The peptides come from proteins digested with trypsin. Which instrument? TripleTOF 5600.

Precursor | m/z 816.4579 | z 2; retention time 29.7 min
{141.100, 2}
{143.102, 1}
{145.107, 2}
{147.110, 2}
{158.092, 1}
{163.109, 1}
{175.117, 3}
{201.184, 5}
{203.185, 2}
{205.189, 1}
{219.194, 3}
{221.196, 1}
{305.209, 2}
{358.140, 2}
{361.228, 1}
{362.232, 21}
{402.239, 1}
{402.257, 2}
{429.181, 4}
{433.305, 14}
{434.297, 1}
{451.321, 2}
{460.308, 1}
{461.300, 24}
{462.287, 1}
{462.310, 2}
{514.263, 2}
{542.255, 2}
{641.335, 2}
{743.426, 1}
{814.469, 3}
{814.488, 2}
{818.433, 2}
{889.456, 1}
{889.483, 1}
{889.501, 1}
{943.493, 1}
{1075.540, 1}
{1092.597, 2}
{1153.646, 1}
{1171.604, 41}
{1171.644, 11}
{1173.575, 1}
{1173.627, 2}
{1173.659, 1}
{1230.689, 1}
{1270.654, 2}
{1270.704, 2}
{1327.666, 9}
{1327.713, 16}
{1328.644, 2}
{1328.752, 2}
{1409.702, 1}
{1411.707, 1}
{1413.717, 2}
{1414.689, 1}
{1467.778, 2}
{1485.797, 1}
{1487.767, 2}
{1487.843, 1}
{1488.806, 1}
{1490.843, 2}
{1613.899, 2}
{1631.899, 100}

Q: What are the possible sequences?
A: [+304.2054]-GVPMEAIVEQVR - 99%

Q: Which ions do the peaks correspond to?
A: 175.117 (y(1)), 402.239 (y(3)), 743.426 (y(6)), 814.469 (y(7)), 1171.604 (y(10)), 1270.704 (y(11)), 362.232 (b(1)), 461.300 (b(2)), 818.433 (b(5)), 889.483 (b(6)), 1230.689 (b(9)), 158.092 (y(1)-NH3), 514.263 (y(4)-NH3), 433.305 (a(2)), 1631.899 (prec), 358.140 (PME internal), 305.209 (whole tag)

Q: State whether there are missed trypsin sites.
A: No, none.